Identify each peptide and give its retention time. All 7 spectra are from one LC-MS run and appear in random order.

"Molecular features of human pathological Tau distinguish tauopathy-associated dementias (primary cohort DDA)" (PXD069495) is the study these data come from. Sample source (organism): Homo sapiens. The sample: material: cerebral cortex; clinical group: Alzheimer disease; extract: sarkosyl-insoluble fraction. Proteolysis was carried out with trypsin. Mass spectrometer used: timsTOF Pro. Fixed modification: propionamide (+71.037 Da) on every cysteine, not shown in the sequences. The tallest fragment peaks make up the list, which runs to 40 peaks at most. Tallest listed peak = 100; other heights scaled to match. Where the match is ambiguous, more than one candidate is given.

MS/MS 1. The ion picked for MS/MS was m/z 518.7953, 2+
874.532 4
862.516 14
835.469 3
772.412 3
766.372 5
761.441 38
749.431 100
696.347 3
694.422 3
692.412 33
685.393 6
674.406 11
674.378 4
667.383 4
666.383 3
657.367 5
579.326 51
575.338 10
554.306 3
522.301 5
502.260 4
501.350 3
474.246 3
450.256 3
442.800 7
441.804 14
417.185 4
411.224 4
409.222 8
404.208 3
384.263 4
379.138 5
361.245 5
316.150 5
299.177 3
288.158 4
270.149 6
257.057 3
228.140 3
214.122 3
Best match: SSLGLGLAYR
Reliability: 99%
Also possible: -
Ions assigned: b3-H2O (270.149); b3 (288.158); y3 (409.222); y4 (522.301); y5 (579.326); y6 (692.412); y7 (749.431); y8 (862.516)
tR = 51.6 min

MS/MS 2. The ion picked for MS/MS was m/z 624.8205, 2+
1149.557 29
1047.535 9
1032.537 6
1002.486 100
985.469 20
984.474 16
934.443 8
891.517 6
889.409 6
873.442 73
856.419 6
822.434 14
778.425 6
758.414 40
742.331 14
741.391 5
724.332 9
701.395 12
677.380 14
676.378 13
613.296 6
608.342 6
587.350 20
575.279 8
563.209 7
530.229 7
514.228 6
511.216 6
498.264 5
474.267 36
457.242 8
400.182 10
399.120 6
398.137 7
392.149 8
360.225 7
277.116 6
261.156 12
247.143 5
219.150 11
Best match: VFEDGNINVNK
Reliability: 99%
Also possible: -
Ions assigned: a2 (219.150); b2 (247.143); y2 (261.156); internal FE (277.116); y3 (360.225); internal DGNI (400.182); y4-NH3 (457.242); y4 (474.267); b5-H2O (530.229); y10++ (575.279); y5 (587.350); y6 (701.395); y7-NH3 (741.391); y7 (758.414); y8-NH3 (856.419); y8 (873.442); b8 (889.409); y9-H2O (984.474); y9-NH3 (985.469); y9 (1002.486); y10 (1149.557)
tR = 34.9 min

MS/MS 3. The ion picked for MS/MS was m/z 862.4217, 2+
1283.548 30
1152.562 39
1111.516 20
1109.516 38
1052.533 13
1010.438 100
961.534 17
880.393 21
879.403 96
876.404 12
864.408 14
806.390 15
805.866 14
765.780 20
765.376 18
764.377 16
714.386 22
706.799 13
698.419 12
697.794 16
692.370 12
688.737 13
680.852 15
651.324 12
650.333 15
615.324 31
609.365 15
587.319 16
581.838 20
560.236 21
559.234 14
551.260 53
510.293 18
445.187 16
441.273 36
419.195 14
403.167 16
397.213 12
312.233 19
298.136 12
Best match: LVVECVMN[Deamidated]NVTCTR
Reliability: 95%
Also possible: -
Ions assigned: b3 (312.233); internal VEC (403.167); b4 (441.273); y4 (551.260); b5 (615.324); y5 (650.333); y11-H2O++ (697.794); y11++ (706.799); b6 (714.386); y6 (764.377); y13++ (805.866); y7 (879.403); y8 (1010.438); y9 (1109.516); y10 (1283.548)
tR = 55.3 min

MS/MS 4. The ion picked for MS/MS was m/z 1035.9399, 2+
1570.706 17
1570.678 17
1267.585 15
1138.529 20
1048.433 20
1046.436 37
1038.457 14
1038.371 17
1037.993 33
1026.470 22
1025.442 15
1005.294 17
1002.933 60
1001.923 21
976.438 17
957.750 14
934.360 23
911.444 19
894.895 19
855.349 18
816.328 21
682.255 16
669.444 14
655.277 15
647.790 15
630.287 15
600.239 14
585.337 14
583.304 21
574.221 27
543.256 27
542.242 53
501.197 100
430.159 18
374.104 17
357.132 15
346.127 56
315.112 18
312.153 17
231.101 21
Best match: NEEGAPQEGILEDM[Oxidation]PVDPD
Reliability: 99%
Also possible: -
Ions assigned: y2 (231.101); y3 (346.127); b4 (430.159); b5 (501.197); y5 (542.242); b8 (855.349); b10 (1025.442); y9 (1046.436); b11 (1138.529); b12 (1267.585); y14 (1570.706)
tR = 63.2 min

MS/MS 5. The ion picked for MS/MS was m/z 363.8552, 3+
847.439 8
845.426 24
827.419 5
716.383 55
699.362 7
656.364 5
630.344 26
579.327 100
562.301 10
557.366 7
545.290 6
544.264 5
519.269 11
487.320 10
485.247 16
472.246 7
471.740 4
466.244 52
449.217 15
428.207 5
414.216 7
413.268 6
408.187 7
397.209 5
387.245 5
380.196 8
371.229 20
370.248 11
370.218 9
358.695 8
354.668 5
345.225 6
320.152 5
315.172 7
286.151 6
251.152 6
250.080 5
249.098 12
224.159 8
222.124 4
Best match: FPEHLYQR
Reliability: 99%
Also possible: -
Ions assigned: internal HL (251.152); y2-NH3 (286.151); y5++ (358.695); y6-H2O++ (414.216); y3-NH3 (449.217); y3 (466.244); y7++ (471.740); y4-NH3 (562.301); y4 (579.327); y5-NH3 (699.362); y5 (716.383); y6-H2O (827.419); y6 (845.426)
tR = 26.1 min

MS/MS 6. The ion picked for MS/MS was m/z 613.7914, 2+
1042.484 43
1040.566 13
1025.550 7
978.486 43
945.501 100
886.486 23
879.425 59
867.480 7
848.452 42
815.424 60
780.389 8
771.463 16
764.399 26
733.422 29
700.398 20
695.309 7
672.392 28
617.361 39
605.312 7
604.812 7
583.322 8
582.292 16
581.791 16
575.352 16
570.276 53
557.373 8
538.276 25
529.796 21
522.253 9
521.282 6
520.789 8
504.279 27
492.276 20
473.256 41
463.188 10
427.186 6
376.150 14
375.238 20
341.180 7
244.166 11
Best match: SPYDM[Oxidation]LESIR
Reliability: 99%
Also possible: -
Ions assigned: y3 (375.238); internal PYD (376.150); b4 (463.188); y4 (504.279); y9-CH4SO++ (538.276); y9++ (570.276); prec-CH4SO++ (581.791); prec-CH4SO++ 13C (582.292); y5 (617.361); y6-CH4SO (700.398); y6 (764.399); y7-CH4SO (815.424); y7 (879.425); y8-CH4SO (978.486); y8 (1042.484)
tR = 49.3 min

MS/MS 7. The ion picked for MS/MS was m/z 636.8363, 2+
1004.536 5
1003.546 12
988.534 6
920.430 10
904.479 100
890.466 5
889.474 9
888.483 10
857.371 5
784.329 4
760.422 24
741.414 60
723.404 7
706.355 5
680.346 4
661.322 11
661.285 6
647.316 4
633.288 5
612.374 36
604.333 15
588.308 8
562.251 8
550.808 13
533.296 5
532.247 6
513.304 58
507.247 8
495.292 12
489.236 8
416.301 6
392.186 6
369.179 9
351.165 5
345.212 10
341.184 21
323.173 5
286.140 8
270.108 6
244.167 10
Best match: DGPVYEVPATPK
Reliability: 99%
Also possible: -
Ions assigned: y2 (244.167); b3 (270.108); a4 (341.184); y3 (345.212); b4-H2O (351.165); b4 (369.179); internal VYE (392.186); internal PVYE (489.236); y5-H2O (495.292); y5 (513.304); b5 (532.247); y10++ (550.808); internal PVYEV (588.308); y6 (612.374); a6 (633.288); b6 (661.285); y7-H2O (723.404); y7 (741.414); y8 (904.479); y9 (1003.546)
tR = 43.9 min